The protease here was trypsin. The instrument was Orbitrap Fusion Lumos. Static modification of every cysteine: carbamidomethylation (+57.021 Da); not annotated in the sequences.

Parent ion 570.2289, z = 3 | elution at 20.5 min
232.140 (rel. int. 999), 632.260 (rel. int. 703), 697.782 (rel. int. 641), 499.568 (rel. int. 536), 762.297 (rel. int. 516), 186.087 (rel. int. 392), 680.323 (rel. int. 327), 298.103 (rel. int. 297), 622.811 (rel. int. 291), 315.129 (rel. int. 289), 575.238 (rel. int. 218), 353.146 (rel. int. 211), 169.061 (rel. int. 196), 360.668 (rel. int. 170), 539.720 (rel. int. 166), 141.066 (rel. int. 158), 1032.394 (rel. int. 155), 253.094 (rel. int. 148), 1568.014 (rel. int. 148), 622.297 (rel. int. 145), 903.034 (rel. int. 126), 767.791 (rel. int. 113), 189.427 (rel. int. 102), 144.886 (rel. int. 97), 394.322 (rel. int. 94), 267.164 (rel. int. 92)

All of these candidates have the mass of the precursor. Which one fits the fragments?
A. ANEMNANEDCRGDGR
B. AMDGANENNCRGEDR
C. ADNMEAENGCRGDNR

The peptide is ANEMNANEDCRGDGR (A). Totals of matched b and y ions: 10 for A, 3 for B and 1 for C.

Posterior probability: 99%
Marked peaks: y(2) 232.140, y(11) 2+ 632.260, y(12) 2+ 697.782, y(13) 2+ 762.297, b(2) 186.087, b(3)-NH3 298.103, b(3) 315.129, y(10) 2+ 575.238, b(2)-NH3 169.061, y(6) 2+ 360.668, y(9) 2+ 539.720, b(14) 2+ 767.791